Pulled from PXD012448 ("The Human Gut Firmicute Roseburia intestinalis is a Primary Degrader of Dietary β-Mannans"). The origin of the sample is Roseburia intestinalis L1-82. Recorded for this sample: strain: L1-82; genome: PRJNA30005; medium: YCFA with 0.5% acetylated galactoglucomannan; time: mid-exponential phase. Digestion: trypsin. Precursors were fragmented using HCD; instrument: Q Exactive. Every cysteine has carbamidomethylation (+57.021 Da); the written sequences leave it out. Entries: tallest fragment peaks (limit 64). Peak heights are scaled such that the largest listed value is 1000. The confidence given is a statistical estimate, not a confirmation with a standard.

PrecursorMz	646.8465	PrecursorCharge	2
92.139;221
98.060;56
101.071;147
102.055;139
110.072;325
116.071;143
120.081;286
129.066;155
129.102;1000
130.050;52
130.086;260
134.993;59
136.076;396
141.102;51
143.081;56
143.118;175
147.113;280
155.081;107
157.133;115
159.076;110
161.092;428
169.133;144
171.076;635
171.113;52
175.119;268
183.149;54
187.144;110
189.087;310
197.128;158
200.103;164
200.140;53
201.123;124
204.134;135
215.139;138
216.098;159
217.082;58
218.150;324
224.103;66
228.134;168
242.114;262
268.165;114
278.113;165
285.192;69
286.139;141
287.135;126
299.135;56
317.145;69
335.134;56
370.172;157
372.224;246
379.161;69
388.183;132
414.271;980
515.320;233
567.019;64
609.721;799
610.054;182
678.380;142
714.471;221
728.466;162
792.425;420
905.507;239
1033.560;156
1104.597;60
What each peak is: 101.071 = internal AG-CO, 129.066 = internal AG, 129.102 = y1-H2O, 130.086 = y1-NH3, 136.076 = Y immonium, 143.118 = internal VA-CO, 147.113 = y1, 159.076 = internal SA, 161.092 = a2, 169.133 = internal PV-CO, 171.076 = b2-H2O, 171.113 = internal VA, 189.087 = b2, 197.128 = internal PV, 200.103 = internal AGA, 200.140 = y2-H2O, 201.123 = y2-NH3, 216.098 = internal SAG, 218.150 = y2, 228.134 = internal IN, 242.114 = b3-H2O, 268.165 = internal PVA, 278.113 = internal NY, 287.135 = internal SAGA, 299.135 = b4-H2O, 317.145 = b4, 370.172 = b5-H2O, 379.161 = internal NYT, 388.183 = b5, 414.271 = y4, 515.320 = y5, 678.380 = y6, 792.425 = y7, 905.507 = y8, 1033.560 = y10, 1104.597 = y11
Peptide: TSAGAINYTPVAK
Estimated probability: 0.99
Molecular formula: C57H93N15O19
Monoisotopic mass: 1291.6772 Da
Share of listed intensity explained: 66%
Cleavages seen: 10 of 12
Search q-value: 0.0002
From protein: RNA methyltransferase, TrmH family, group 3 (RIL182_03100, C7GEZ2)
Observed mass: 1291.678 Da
Residues whose order the peaks leave open: T1-S2, P10-V11